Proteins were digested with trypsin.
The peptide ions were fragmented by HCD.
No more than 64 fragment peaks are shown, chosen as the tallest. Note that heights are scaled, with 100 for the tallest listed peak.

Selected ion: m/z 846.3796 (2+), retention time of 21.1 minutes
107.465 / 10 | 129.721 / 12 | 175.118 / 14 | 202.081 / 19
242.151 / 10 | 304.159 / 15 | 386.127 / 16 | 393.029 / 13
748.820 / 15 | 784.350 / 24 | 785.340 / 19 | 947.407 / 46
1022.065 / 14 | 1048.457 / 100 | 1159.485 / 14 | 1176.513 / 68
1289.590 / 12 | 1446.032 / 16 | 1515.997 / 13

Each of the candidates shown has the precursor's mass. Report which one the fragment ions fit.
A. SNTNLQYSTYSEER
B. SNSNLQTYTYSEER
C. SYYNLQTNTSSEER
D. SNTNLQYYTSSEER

B fits best.

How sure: 0.99
Fragment matches: 1048.457 is y8, 1176.513 is y9, 947.407 is y7, 784.350 is y6, 202.081 is b2, 386.127 is b4-NH3, 304.159 is y2, 1159.485 is y9-NH3, 175.118 is y1, 1289.590 is y10, 242.151 is int LQ